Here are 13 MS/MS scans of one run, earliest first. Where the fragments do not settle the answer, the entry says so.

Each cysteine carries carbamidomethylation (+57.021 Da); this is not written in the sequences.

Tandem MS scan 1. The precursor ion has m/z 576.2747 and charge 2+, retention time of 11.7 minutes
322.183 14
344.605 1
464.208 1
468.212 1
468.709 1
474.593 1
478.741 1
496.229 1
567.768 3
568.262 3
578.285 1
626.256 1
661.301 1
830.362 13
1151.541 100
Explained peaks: [(322.183, "y2+ +FR"), (830.362, "b7+"), (567.768, "p-NH3++"), (1151.541, "p+")]
Possible sequences:
* REQTEADFR (0.60)

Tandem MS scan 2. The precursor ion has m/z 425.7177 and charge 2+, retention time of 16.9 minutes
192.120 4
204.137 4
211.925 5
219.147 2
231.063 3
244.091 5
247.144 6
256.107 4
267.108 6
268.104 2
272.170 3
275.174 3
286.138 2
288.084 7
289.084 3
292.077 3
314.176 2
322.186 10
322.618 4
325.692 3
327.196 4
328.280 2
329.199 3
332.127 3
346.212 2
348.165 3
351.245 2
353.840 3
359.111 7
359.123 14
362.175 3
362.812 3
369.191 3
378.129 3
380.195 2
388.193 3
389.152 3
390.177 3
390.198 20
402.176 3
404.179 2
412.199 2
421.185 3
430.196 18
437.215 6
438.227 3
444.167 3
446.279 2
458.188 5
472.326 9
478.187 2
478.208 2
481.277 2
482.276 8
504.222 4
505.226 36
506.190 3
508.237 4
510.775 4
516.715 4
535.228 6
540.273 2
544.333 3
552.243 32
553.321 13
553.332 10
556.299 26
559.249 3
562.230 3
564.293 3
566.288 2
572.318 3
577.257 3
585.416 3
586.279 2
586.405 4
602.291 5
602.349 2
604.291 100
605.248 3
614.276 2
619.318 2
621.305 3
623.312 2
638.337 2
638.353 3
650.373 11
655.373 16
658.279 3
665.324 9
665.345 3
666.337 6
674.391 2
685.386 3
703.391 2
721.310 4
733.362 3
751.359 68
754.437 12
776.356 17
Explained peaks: [(275.174, "y3+ +GAK"), (390.198, "y4+ +D"), (505.226, "y5+ +D"), (604.291, "y6+ +V"), (751.359, "y7+ +F"), (247.144, "b2+ +VF"), (346.212, "b3+ +V"), (586.279, "y6-H2O+"), (733.362, "y7-H2O+"), (219.147, "a2+"), (244.091, "int. DGA"), (288.084, "int. DDG")]
Possible sequences:
* VFVDDGAK (0.99)
Elemental formula: C38H59N9O13; Precursor error: -2.8 ppm; Residues whose order the peaks leave open: G6-K8

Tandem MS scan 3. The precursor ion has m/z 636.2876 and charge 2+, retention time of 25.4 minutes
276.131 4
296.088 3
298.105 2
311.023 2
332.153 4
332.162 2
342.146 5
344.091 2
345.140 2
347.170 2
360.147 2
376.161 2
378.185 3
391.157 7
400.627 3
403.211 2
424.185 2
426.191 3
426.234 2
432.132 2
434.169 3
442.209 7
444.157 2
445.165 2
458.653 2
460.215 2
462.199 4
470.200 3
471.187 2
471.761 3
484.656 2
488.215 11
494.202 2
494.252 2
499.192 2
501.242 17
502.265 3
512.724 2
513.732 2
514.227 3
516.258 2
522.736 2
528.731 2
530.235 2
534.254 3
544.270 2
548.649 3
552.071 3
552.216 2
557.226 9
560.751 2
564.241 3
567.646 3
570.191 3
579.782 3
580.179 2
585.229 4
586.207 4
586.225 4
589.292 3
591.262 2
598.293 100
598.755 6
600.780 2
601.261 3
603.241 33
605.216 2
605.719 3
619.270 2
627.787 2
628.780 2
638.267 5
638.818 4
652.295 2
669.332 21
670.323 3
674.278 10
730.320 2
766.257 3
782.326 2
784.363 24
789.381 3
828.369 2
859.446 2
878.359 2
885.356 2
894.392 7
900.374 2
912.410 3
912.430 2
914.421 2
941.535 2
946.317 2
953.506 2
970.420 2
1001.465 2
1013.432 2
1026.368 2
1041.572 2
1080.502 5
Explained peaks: [(347.170, "y3+ +DGR"), (501.242, "y5+ +GP"), (598.293, "y6+ +P"), (669.332, "y7+ +A"), (784.363, "y8+ +D"), (912.410, "y9+ +Q"), (488.215, "b4+"), (603.241, "b5+ +D"), (674.278, "b6+ +A"), (342.146, "b3-H2O+"), (470.200, "b4-H2O+"), (471.187, "b4-NH3+"), (585.229, "b5-H2O+"), (332.162, "a3+"), (424.185, "int. PGPDG"), (462.199, "int. FQDA")]
Possible sequences:
* [Gln->pyro-Glu]-QTFQDAPGPDGR (0.99)
Elemental formula: C54H78N16O20; Precursor error: +2.2 ppm; Residues whose order the peaks leave open: Q1-F3, G8-P9, D10-R12

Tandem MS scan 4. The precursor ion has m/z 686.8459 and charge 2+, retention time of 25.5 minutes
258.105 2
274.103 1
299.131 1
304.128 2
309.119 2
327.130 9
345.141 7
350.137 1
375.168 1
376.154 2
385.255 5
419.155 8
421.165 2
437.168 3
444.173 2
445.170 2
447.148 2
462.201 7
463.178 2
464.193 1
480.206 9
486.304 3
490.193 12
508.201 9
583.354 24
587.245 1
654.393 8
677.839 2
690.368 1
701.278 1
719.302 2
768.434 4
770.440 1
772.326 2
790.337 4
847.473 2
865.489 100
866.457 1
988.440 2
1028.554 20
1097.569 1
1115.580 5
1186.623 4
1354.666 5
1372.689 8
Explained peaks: [(385.255, "y3+ +PIR"), (486.304, "y4+ +T"), (583.354, "y5+ +P"), (654.393, "y6+ +A"), (768.434, "y7+ +N"), (865.489, "y8+ +P"), (1028.554, "y9+ +Y"), (1115.580, "y10+ +S"), (1186.623, "y11+ +A"), (258.105, "b3+ +ADA"), (345.141, "b4+ +S"), (508.201, "b5+ +Y"), (719.302, "b7+ +PN"), (790.337, "b8+ +A"), (988.440, "b10+ +PT"), (847.473, "y8-H2O+"), (1097.569, "y10-H2O+"), (327.130, "b4-H2O+"), (490.193, "b5-H2O+"), (587.245, "b6-H2O+"), (701.278, "b7-H2O+"), (772.326, "b8-H2O+"), (480.206, "a5+"), (677.839, "p-H2O++"), (1372.689, "p+"), (274.103, "int. DAS"), (375.168, "int. YPN"), (437.168, "int. DASY"), (462.201, "int. SYPN")]
Possible sequences:
* ADASYPNAPTPIR (0.99)
Elemental formula: C60H93N17O20; Precursor error: -0.8 ppm; Residues whose order the peaks leave open: A1-D2, P11-R13

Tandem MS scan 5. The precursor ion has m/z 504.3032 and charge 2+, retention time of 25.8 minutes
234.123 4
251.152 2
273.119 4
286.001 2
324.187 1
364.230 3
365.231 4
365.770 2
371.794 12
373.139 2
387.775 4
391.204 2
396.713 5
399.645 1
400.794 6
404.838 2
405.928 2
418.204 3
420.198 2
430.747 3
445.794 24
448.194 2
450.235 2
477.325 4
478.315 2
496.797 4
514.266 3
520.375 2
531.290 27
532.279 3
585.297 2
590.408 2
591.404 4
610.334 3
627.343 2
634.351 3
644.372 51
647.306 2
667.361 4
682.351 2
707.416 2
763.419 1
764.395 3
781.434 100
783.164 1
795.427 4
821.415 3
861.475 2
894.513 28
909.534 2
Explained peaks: [(418.204, "y3+ +QDR"), (531.290, "y4+ +I"), (644.372, "y5+ +L"), (781.434, "y6+ +H"), (894.513, "y7+ +L"), (364.230, "b3+ +ILH"), (477.325, "b4+ +L"), (590.408, "b5+ +I"), (273.119, "y2-NH3+"), (514.266, "y4-NH3+"), (627.343, "y5-NH3+"), (763.419, "y6-H2O+"), (764.395, "y6-NH3+"), (251.152, "int. LH")]
Possible sequences:
* ILHLIQDR (0.99)
Elemental formula: C45H78N14O12; Precursor error: -0.5 ppm; Residues whose order the peaks leave open: Q6-R8

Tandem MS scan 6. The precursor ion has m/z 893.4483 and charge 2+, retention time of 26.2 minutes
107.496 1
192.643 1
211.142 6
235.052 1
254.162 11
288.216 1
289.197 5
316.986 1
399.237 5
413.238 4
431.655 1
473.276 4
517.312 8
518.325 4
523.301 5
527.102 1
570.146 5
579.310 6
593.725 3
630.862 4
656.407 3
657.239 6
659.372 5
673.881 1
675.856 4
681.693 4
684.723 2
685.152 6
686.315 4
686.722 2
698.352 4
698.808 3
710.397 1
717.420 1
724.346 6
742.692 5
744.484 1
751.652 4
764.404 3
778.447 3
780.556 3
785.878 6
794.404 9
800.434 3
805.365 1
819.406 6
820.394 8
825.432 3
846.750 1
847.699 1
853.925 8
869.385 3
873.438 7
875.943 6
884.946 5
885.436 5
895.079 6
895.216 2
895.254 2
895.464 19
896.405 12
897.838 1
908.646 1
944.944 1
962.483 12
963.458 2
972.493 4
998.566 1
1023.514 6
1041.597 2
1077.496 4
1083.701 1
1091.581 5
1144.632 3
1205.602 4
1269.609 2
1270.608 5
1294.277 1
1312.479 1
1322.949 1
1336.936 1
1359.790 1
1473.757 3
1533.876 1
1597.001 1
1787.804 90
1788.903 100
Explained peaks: [(517.312, "y4+"), (962.483, "y9+"), (1077.496, "y10+ +D"), (254.162, "b2+ +RP"), (895.464, "b9+"), (1023.514, "b11+ +GA"), (1269.609, "b13+ +MD"), (399.237, "y3-NH3+"), (873.438, "y8-H2O+"), (523.301, "b5-H2O+"), (884.946, "p-NH3++")]
Possible sequences:
* RPSVTPADAGAMDTLQR (0.90)
Elemental formula: C73H124N24O26S; Precursor error: -1.1 ppm; Residues whose order the peaks leave open: R1-P2, S3-A7, G10-A11, M12-D13, T14-R17

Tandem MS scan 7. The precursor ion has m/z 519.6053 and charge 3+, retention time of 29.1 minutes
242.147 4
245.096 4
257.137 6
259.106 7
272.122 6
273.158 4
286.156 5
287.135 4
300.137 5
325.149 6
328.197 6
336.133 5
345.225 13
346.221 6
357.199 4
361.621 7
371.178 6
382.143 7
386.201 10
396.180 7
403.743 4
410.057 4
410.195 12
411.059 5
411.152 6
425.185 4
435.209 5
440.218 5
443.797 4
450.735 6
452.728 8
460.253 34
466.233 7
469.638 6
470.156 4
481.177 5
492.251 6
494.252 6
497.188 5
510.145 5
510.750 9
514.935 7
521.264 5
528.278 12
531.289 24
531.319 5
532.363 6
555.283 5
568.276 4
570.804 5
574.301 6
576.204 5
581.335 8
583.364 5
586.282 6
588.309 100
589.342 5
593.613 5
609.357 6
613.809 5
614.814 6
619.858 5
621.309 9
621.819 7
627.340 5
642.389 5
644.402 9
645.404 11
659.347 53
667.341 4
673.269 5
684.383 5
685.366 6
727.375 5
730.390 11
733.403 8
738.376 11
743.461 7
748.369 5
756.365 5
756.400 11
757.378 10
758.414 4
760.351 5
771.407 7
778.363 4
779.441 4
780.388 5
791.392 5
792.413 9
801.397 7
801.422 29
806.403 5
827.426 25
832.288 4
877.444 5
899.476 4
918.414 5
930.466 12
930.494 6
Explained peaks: [(345.225, "y3+ +AVR"), (460.253, "y4+ +D"), (531.289, "y5+ +A"), (588.309, "y6+ +G"), (659.347, "y7+ +A"), (730.390, "y8+ +A"), (801.422, "y9+ +A"), (930.466, "y10+ +E"), (242.147, "b3+ +AGL"), (528.278, "b7+"), (627.340, "b8+ +V"), (827.426, "b10+ +EA"), (328.197, "y3-NH3+"), (613.809, "y14-H2O++"), (738.376, "b9-H2O+"), (272.122, "int. EAA"), (287.135, "int. AGTG")]
Possible sequences:
* AGLAGTGVEAAAGADAVR (0.99)
Elemental formula: C64H109N21O24; Precursor error: -0.9 ppm; Residues whose order the peaks leave open: A1-L3, A4-G7, A16-R18

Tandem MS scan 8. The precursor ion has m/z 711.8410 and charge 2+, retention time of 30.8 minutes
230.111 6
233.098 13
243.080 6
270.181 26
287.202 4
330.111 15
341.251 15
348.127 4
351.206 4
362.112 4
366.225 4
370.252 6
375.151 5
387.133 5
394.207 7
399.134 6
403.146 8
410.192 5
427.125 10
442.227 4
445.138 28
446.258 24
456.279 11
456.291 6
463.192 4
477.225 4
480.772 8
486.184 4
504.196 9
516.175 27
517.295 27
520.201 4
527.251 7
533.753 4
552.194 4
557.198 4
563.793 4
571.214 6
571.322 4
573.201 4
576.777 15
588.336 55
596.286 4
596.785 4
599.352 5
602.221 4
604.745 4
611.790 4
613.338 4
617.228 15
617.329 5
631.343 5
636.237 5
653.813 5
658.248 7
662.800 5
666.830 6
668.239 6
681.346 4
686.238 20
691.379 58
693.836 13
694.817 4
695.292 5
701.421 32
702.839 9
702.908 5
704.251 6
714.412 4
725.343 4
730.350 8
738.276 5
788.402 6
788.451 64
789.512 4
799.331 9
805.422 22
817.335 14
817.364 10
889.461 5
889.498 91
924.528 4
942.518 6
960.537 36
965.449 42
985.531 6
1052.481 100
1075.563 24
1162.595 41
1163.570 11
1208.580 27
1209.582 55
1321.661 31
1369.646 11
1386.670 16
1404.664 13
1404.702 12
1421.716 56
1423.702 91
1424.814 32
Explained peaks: [(446.258, "y4+"), (517.295, "y5+ +A"), (588.336, "y6+ +A"), (701.421, "y7+ +I"), (788.451, "y8+ +S"), (889.498, "y9+ +T"), (960.537, "y10+ +A"), (480.772, "y10++"), (1075.563, "y11+ +D"), (1162.595, "y12+ +S"), (942.518, "y10-H2O+"), (243.080, "b2-H2O+"), (330.111, "b3-H2O+"), (445.138, "b4-H2O+"), (516.175, "b5-H2O+"), (617.228, "b6-H2O+"), (704.251, "b7-H2O+"), (817.335, "b8-H2O+"), (233.098, "a2+"), (702.839, "p-H2O++"), (375.151, "int. SDAT")]
Possible sequences:
* EMSDATSIAAGELK (0.99)
Elemental formula: C58H99N15O24S; Precursor error: -2.4 ppm; Residues whose order the peaks leave open: E1-M2, G11-K14
Likely also present: VLGVSCNPQTFAK [z=2] - b3+ 270.181, b5+ 456.279, y6+ 691.379, y7+ 805.422, y8+ 965.449, y9+ 1052.481, y11+ 1208.580, y12+ 1321.661

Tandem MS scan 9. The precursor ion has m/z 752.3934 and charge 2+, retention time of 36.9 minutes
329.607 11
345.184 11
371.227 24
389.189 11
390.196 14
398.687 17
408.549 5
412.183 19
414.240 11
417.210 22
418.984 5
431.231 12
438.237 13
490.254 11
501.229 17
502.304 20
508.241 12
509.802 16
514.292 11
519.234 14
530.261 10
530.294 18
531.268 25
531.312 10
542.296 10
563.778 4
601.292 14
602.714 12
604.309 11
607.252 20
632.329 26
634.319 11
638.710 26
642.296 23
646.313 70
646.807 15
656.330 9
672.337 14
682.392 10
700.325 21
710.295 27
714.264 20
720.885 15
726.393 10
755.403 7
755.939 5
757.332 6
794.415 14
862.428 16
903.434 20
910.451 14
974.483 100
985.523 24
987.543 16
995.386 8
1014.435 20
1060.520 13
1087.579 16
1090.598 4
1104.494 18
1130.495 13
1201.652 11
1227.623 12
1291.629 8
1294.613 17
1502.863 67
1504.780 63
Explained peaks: [(390.196, "y4+"), (519.234, "y5+ +E"), (632.329, "y6+ +L"), (903.434, "y9+ +DGV"), (974.483, "y10+ +A"), (1087.579, "y11+ +I"), (1291.629, "y13+ +M[Oxidation]G"), (646.313, "y13++"), (417.210, "b4+"), (530.294, "b5+ +I"), (985.523, "b10+"), (501.229, "y5-H2O+"), (563.778, "y12-H2O++"), (502.304, "a5+")]
Possible sequences:
* LVM[Oxidation]GIADGVLEADGK (0.99)
Elemental formula: C64H110N16O23S; Precursor error: +4.8 ppm; Residues whose order the peaks leave open: L1-V2, M3-G4, D7-V9, A12-K15

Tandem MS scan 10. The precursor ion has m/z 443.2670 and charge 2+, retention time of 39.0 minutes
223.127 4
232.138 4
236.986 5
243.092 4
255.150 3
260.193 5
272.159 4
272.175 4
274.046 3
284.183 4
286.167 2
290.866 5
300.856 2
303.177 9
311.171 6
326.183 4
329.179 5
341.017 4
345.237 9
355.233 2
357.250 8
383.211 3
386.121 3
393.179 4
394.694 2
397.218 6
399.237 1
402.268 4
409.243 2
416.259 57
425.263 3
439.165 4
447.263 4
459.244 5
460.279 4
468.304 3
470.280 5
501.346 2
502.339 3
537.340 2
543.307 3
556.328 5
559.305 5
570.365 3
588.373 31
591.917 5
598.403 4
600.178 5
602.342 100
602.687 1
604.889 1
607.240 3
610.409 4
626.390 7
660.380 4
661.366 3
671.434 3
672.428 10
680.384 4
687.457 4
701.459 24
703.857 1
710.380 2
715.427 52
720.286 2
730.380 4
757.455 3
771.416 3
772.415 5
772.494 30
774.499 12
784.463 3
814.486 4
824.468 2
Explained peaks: [(232.138, "y2+ +GR"), (303.177, "y3+ +A"), (416.259, "y4+ +L"), (602.342, "y5+ +W"), (715.427, "y6+ +L"), (814.486, "y7+ +V"), (470.280, "b4+"), (399.237, "y4-NH3+")]
Possible sequences:
* AVLWLAGR (0.99)
Elemental formula: C42H68N12O9; Precursor error: -4.3 ppm; Residues whose order the peaks leave open: G7-R8

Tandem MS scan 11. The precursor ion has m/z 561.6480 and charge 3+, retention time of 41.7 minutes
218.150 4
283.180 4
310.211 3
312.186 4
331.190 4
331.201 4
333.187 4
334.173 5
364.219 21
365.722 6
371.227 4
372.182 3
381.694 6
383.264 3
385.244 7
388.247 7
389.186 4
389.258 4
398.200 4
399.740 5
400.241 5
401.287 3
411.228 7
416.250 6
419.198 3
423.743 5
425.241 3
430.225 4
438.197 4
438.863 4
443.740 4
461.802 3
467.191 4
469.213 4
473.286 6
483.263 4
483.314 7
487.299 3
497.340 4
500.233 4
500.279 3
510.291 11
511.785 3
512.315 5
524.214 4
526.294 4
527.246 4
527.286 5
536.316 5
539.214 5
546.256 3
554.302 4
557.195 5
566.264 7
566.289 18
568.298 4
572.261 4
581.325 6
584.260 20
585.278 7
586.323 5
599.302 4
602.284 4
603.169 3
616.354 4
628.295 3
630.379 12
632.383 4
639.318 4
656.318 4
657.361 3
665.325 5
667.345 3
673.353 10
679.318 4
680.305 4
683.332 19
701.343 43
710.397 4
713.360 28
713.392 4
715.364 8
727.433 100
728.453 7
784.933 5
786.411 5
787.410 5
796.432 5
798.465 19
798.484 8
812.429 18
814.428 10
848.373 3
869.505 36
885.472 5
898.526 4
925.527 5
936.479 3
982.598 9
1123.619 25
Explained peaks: [(218.150, "y2+ +AK"), (630.379, "y6+"), (727.433, "y7+ +P"), (364.219, "y7++"), (798.465, "y8+ +A"), (399.740, "y8++"), (869.505, "y9+ +A"), (982.598, "y10+ +I"), (713.392, "y15++"), (602.284, "b7+"), (701.343, "b8+ +V"), (814.428, "b9+ +I"), (885.472, "b10+ +A"), (371.227, "y4-NH3+"), (500.279, "y5-NH3+"), (710.397, "y7-NH3+"), (398.200, "b5-H2O+"), (527.246, "b6-H2O+"), (584.260, "b7-H2O+"), (683.332, "b8-H2O+"), (673.353, "a8+"), (510.291, "int. PLEAV"), (581.325, "int. PLEAVA"), (400.241, "y8++ 13C")]
Possible sequences:
* VTGTGEGVIAAPLEAVAK (0.90)
Elemental formula: C74H127N19O25; Precursor error: -1.7 ppm; Residues whose order the peaks leave open: V1-G3, T4-G7, L13-V16, A17-K18

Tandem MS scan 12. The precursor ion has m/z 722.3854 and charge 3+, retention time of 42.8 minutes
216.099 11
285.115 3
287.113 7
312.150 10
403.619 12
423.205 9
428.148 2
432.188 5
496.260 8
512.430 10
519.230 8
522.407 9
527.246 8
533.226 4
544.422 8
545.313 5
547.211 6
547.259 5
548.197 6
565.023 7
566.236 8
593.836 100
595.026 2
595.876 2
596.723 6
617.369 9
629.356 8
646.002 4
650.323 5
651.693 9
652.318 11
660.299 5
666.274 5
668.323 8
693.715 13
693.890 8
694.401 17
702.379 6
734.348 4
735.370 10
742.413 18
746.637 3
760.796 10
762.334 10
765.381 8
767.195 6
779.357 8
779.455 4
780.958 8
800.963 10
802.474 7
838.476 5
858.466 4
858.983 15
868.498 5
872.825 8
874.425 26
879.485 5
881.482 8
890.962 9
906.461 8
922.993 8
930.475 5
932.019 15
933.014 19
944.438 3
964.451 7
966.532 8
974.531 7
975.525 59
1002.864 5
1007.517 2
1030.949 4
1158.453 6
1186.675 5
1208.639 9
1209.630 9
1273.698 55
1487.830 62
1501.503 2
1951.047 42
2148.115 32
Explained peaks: [(742.413, "y7+"), (879.485, "y8+ +H"), (545.313, "y10++ +PL"), (1186.675, "y11+ +P"), (593.836, "y11++"), (1273.698, "y12+ +S"), (693.890, "y13++ +L"), (1487.830, "y14+ +T"), (800.963, "y15++ +L"), (858.466, "y16++ +D"), (932.019, "y17++ +F"), (975.525, "y18++ +S"), (216.099, "b2+ +SQ"), (779.357, "b7+"), (922.993, "y17-H2O++"), (966.532, "y18-H2O++"), (285.115, "b3-H2O+"), (432.188, "b4-H2O+"), (547.211, "b5-H2O+"), (548.197, "b5-NH3+"), (660.299, "b6-H2O+"), (762.334, "b7-NH3+"), (874.425, "b8-H2O+"), (930.475, "b18-H2O++")]
Possible sequences:
* SQSFDLTLSPPLHPSQAALR (0.99)
Elemental formula: C96H153N27O30; Precursor error: +3.1 ppm; Residues whose order the peaks leave open: S1-Q2, P11-L12, P14-R20

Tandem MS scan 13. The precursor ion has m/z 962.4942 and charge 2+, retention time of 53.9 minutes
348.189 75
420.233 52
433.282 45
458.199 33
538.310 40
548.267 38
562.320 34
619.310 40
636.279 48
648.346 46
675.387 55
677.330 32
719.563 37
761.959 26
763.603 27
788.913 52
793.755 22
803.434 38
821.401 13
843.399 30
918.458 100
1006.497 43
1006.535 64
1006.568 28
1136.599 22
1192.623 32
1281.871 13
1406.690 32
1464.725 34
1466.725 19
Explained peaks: [(675.387, "y6+"), (1006.535, "y9+ +PFS"), (1406.690, "y13+"), (788.913, "y15++ +IG"), (348.189, "b3+ +AYL"), (918.458, "b9+")]
Possible sequences:
* AYLIGEAAEPFSWTLAGK (0.60)

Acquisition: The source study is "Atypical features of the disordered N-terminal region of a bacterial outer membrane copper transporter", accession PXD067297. Sample from Caulobacter vibrioides NA1000. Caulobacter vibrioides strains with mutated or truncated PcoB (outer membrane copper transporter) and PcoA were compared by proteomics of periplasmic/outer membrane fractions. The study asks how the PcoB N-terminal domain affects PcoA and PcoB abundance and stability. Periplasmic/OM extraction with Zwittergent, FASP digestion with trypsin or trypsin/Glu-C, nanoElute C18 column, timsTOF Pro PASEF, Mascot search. Recorded for this sample: strain: NA1000; medium: PYE. The protease used was trypsin. Acquisition instrument: timsTOF Pro.